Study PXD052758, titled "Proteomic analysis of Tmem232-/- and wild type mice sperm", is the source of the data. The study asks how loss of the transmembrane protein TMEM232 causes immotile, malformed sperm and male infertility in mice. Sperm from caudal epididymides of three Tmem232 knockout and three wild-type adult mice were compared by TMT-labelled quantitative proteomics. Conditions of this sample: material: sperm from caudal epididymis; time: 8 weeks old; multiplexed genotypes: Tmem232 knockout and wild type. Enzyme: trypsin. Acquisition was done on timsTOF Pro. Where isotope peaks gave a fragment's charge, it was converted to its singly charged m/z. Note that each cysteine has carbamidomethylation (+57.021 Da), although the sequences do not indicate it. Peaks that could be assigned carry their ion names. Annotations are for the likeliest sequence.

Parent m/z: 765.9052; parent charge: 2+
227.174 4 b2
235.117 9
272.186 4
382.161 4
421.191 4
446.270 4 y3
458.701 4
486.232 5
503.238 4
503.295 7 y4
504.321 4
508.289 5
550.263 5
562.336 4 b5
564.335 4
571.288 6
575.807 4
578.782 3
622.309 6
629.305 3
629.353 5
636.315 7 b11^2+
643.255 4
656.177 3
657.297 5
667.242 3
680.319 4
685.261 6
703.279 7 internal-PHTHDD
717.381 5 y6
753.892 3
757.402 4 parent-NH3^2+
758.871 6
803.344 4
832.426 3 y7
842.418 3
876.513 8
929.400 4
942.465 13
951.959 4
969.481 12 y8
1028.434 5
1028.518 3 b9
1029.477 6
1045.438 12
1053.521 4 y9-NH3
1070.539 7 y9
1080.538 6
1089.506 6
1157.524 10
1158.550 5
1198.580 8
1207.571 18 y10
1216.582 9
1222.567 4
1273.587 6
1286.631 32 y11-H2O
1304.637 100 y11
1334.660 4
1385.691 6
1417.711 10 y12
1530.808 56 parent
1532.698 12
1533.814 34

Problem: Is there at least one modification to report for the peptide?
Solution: No, nothing to report.

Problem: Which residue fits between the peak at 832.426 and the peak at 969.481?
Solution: The spacing of 137.055 matches histidine (H), whose residue mass is 137.059.

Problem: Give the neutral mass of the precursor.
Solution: Taking the proton mass 1.00728 off the m/z and then multiplying by 2 gives 1529.796 Da.

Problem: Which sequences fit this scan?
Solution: LLPHTHDDVGWLK (secure, 99%)

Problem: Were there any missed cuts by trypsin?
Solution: No missed sites.